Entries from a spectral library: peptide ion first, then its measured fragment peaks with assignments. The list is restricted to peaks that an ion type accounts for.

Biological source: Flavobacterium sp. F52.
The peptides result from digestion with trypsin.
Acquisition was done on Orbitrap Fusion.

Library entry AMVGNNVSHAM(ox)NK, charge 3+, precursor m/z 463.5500
> (458.718) 21 (y8++)
> (479.226) 14 (y4)
> (507.225) 10 (y9-NH3++)
> (512.248) 25 (y10-CH4SO++)
> (535.250) 10 (y10-H2O++)
> (535.738) 17 (y10-NH3++)
> (544.250) 100 (y10++)
> (561.782) 22 (y11-CH4SO++)
> (585.276) 22 (y11-NH3++)
> (593.779) 78 (y11++)
> (616.287) 27 (y5)
> (639.320) 29 (y6-CH4SO)
> (703.317) 88 (y6)
> (802.379) 21 (y7)
> (916.426) 9 (y8)
> (1087.486) 9 (y10)
Reliability: almost certain

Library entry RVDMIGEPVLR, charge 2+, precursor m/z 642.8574
> (467.298) 12 (y4-NH3)
> (484.323) 32 (y4)
> (485.214) 8 (b4-NH3)
> (634.346) 100 (parent-NH3++)
> (670.386) 13 (y6)
> (672.350) 10 (b6)
> (784.371) 13 (b7-NH3)
> (801.391) 65 (b7)
> (914.506) 25 (y8)
> (997.511) 10 (b9)
Reliability: almost certain

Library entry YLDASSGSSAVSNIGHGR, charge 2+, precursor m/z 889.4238
> (249.160) 37 (a2)
> (277.156) 17 (b2)
> (392.181) 37 (b3)
> (426.220) 63 (y4)
> (463.216) 44 (b4)
> (539.305) 11 (y5)
> (550.254) 21 (b5)
> (571.282) 22 (y12++)
> (614.806) 23 (y13++)
> (619.271) 13 (b6-H2O)
> (653.342) 22 (y6)
> (658.320) 43 (y14++)
> (693.837) 33 (y15++)
> (694.297) 9 (b7)
> (694.337) 36 (y15++ 13C)
> (740.377) 100 (y7)
> (751.352) 62 (y16++)
> (751.853) 73 (y16++ 13C)
> (799.378) 14 (y17-NH3++)
> (839.444) 24 (y8)
> (850.358) 8 (b9-H2O)
> (880.424) 59 (parent-H2O++)
> (880.923) 86 (parent-NH3++)
> (910.487) 14 (y9)
> (997.512) 28 (y10)
> (1084.550) 21 (y11)
> (1141.571) 21 (y12)
> (1228.605) 26 (y13)
> (1315.636) 18 (y14)
Reliability: almost certain

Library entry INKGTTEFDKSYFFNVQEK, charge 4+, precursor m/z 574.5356
> (276.155) 23 (y2)
> (404.214) 37 (y3)
> (503.279) 72 (y4)
> (567.790) 27 (b10++)
> (602.304) 37 (b11-H2O++)
> (617.324) 86 (y5)
> (726.373) 22 (b7-H2O)
> (744.388) 28 (b7)
> (747.375) 77 (y6-NH3)
> (764.394) 76 (y6)
> (766.378) 49 (b13++)
> (894.440) 100 (y7-NH3)
> (911.463) 43 (y7)
Reliability: almost certain